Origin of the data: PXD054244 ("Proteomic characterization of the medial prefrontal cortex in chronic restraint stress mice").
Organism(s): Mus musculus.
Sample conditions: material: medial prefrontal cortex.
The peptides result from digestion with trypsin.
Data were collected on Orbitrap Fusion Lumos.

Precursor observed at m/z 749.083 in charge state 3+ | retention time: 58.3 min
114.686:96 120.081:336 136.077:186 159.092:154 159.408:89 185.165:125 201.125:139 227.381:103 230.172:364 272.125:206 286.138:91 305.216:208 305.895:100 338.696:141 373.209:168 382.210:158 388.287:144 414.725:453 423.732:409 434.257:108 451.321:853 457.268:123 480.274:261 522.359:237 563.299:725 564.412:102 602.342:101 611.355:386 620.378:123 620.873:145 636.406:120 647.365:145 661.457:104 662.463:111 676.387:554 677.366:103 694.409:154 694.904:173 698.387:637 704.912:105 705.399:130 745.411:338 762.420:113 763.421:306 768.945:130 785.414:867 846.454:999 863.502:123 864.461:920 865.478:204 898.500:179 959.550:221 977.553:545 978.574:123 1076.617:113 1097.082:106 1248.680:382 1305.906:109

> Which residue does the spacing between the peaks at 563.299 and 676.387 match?
Gap 113.088: leucine or isoleucine (L/I), residue mass 113.084.

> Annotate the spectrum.
- 451.321: y1 +K[+304.2071]
- 611.355: y2 +C[+57.0215]
- 698.387: y3 +S
- 785.414: y4 +S
- 898.500: y5 +L
- 434.257: b1 +[+304.2071]-E
- 563.299: b2 +E
- 676.387: b3 +I
- 763.421: b4 +S
- 864.461: b5 +T
- 977.553: b6 +L
- 1076.617: b7 +V
- 1248.680: b9 +GD
- 745.411: b4-H2O
- 846.454: b5-H2O
- 959.550: b6-H2O
- 201.125: IS internal
- 272.125: VGD internal
- 305.216: whole tag

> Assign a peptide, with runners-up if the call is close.
1. [+304.2071]-EEISTLVGDVLSSC[+57.0215]K[+304.2071] (firm, 99%)

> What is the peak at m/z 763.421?
m/z 763.421 is identified as b4, representing the first 4 residues (EEIS), charge 1+.

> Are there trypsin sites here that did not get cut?
No missed sites.